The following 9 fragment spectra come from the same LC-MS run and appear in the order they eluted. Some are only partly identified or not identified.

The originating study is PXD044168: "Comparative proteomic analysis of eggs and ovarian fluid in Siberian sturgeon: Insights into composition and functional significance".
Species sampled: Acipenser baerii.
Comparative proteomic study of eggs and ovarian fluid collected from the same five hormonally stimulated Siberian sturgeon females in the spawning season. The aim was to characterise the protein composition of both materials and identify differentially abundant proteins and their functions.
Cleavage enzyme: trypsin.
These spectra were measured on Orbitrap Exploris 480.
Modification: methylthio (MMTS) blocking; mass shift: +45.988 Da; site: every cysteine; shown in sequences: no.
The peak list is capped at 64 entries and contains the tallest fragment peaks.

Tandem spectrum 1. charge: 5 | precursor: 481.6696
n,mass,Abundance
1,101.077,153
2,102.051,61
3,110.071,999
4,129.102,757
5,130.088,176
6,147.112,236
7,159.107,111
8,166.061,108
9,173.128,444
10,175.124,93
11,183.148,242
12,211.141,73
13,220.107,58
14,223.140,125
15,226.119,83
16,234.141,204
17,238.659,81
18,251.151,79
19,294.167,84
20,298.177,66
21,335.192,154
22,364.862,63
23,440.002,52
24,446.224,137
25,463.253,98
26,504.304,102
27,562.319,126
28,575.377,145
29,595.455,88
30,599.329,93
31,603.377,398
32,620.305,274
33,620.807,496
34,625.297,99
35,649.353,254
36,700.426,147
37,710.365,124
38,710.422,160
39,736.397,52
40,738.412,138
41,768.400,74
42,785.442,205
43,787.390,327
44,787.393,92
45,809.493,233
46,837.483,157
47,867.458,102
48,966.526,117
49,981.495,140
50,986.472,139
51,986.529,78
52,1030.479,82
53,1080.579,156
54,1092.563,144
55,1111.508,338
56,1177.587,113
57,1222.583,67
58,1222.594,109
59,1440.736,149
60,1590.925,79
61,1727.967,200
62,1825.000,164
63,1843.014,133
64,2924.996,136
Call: VHRPLPHENKPLSLHSVQTSK (0.99)
Protein match: Cystatin-B (EOD39_17489, A0A444V3A7); Stretches of unproven order: V1-L5, K10-L12, S13-H15, T19-S20
Ion assignments: 147.112 [y1], 335.192 [y3], 463.253 [y4], 562.319 [y5], 649.353 [y6], 986.529 [y9], 603.377 [b5], 700.426 [b6], 837.483 [b7], 966.526 [b8], 1080.579 [b9], 1843.014 [b16], 129.102 [y1-H2O], 130.088 [y1-NH3], 446.224 [y4-NH3], 768.400 [y7-H2O], 1825.000 [b16-H2O], 575.377 [a5], 809.493 [a7], 298.177 [internal PLS], 504.304 [internal HRPL], 110.071 [Imm-H]

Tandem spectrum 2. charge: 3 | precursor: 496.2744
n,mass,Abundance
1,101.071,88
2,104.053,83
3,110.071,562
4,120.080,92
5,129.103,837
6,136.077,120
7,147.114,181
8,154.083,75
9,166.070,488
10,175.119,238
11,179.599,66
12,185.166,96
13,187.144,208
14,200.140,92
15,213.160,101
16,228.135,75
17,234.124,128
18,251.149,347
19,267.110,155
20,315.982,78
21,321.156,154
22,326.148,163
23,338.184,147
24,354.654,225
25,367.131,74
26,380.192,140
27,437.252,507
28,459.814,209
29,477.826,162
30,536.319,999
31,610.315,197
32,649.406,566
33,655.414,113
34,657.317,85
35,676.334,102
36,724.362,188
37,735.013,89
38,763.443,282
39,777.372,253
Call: IHETDKNIVVYR (0.90)
Protein match: 6-pyruvoyl tetrahydrobiopterin synthase (EOD39_1733, A0A444U8M2); Stretches of unproven order: I1-H2, T4-K6
Ion assignments: 175.119 [y1], 338.184 [y2], 437.252 [y3], 536.319 [y4], 649.406 [y5], 763.443 [y6], 251.149 [b2], 380.192 [b3], 724.362 [b6], 321.156 [y2-NH3], 610.315 [y10-NH3++], 185.166 [internal IV-CO], 200.140 [internal NI-CO], 213.160 [internal IV], 228.135 [internal NI], 267.110 [internal HE], 110.071 [Imm-H], 136.077 [Imm-Y]

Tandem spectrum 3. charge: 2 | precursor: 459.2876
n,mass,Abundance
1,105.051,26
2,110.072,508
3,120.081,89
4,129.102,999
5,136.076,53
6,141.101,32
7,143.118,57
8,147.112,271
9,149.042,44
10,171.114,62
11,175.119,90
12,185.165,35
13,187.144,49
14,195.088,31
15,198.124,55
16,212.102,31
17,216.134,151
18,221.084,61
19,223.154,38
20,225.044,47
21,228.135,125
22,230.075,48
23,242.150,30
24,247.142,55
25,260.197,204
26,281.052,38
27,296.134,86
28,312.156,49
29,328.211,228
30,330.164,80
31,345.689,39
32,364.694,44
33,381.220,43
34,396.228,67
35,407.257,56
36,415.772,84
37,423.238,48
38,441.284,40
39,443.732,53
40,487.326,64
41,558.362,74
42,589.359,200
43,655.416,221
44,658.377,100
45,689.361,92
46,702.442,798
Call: SKIESILK (0.85)
Stretches of unproven order: E4-I6
Ion assignments: 147.112 [y1], 260.197 [y2], 589.359 [y5], 702.442 [y6], 415.772 [y7++], 216.134 [b2], 658.377 [b6], 129.102 [y1-H2O], 407.257 [y7-NH3++], 198.124 [b2-H2O], 312.156 [internal IES-H2O], 330.164 [internal IES]

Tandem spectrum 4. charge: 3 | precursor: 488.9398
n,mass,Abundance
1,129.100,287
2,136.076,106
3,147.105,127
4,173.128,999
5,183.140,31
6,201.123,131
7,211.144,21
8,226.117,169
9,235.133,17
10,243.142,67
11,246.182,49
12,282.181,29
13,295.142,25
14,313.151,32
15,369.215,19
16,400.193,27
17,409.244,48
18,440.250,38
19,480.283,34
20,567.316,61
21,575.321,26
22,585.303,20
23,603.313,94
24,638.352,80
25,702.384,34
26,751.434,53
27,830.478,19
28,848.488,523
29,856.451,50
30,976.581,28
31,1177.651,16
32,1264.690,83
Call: SLSSNKPLASAYVK (0.99)
Protein match: Vitellogenin (EOD39_12989, A0A662YPP2); Stretches of unproven order: S1-L2, S4-N5, V13-K14
Ion assignments: 246.182 [y2], 409.244 [y3], 480.283 [y4], 567.316 [y5], 638.352 [y6], 751.434 [y7], 848.488 [y8], 976.581 [y9], 1177.651 [y11], 1264.690 [y12], 201.123 [b2], 830.478 [y8-H2O], 173.128 [a2], 211.144 [internal PL], 282.181 [internal PLA], 369.215 [internal PLAS], 440.250 [internal PLASA], 603.313 [internal PLASAY], 136.076 [Imm-Y]

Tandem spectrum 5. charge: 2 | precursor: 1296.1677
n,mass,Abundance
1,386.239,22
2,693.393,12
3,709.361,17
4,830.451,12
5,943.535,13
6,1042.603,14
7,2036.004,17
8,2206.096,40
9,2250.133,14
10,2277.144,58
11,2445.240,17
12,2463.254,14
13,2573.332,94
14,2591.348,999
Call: IVETLHHLVQNNQEQVHADAPAK (0.90)
Protein match: Vitellogenin (EOD39_12989, A0A662YPP2); Stretches of unproven order: I1-E3, T4-L5, Q10-V16, H17-D19, P21-A22
Ion assignments: 386.239 [y4], 709.361 [y7], 2036.004 [y18], 2250.133 [y20], 693.393 [b6], 830.451 [b7], 943.535 [b8], 1042.603 [b9], 2206.096 [b19], 2277.144 [b20], 2445.240 [b22]

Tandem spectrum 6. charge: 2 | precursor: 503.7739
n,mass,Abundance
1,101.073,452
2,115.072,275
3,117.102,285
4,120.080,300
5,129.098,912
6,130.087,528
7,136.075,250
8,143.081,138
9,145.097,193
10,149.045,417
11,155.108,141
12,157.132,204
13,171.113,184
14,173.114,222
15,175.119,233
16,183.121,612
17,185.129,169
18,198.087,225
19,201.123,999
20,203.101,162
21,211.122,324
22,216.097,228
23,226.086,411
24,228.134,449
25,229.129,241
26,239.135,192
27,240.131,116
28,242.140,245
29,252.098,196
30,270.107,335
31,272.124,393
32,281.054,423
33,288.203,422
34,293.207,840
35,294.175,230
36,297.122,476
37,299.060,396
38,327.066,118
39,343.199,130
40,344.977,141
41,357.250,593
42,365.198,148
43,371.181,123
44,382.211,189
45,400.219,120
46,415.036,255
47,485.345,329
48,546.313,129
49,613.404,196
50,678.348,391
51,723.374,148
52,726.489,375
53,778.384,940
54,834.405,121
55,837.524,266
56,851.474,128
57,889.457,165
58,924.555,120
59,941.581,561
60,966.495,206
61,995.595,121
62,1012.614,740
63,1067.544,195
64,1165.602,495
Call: unknown

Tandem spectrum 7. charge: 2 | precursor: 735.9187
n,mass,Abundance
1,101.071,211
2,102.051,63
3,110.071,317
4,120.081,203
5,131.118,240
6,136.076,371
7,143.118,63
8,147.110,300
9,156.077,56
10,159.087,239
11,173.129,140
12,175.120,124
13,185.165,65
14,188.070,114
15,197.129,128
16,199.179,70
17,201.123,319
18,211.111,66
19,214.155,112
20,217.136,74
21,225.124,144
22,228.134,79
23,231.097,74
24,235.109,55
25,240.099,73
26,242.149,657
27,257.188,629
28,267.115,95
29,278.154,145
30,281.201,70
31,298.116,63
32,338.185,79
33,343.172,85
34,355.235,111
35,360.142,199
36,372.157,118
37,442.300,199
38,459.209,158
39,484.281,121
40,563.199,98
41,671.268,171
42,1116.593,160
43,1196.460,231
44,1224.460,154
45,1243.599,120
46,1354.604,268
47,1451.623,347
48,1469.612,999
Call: unidentified

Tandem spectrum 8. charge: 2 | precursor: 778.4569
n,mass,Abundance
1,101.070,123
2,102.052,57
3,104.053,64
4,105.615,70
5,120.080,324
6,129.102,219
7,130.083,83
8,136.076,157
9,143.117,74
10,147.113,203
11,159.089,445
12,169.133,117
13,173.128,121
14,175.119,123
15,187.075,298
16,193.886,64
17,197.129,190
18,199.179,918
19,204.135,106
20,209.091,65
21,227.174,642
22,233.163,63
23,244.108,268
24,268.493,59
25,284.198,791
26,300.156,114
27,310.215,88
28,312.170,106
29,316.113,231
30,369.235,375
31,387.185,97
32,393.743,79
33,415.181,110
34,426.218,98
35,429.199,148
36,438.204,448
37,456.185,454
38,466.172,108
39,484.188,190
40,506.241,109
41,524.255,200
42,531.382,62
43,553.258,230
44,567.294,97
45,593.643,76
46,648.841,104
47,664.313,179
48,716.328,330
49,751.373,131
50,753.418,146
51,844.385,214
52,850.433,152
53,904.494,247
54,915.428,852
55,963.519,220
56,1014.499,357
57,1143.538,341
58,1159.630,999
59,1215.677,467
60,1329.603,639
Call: ILGIPVIVSEQYPK (0.90)
Protein match: Isochorismatase domain-containing protein 1 (isoc1, A0AAD8GI30); Stretches of unproven order: P5-V6, V8-P13
Ion assignments: 147.113 [y1], 850.433 [y7], 963.519 [y8], 1159.630 [y10], 227.174 [b2], 284.198 [b3], 129.102 [y1-H2O], 199.179 [a2], 310.215 [internal IPV], 101.070 [Imm-Q], 136.076 [Imm-Y]

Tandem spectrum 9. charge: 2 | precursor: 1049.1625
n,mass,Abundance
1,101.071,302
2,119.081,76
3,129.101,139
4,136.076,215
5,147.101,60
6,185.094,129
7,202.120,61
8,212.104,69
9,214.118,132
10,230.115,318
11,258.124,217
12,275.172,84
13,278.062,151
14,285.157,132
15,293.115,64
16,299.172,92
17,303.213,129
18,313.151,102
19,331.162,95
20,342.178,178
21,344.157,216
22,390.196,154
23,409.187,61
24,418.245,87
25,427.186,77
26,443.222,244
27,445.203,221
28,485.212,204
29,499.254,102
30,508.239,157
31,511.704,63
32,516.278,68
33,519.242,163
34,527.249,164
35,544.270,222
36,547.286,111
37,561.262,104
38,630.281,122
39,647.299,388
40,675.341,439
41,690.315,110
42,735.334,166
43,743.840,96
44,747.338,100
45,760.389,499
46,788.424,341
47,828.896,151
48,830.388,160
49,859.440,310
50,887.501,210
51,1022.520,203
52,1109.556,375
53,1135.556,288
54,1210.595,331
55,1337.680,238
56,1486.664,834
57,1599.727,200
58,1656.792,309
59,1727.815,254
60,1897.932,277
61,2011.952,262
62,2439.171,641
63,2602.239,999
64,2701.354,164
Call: unknown
Some peaks fit a peptide that may have been co-isolated: TTQNVYGLQENGIAGICEASYVIQEDRK, 3+, precursor 1049.16. Ions: 303.213 [y2], 331.162 [b3], 445.203 [b4], 544.270 [b5], 547.286 [y4], 675.341 [y5], 788.424 [y6], 1486.664 [y12], 1727.815 [y15], 2011.952 [y18], 2439.171 [y22], 2602.239 [y23]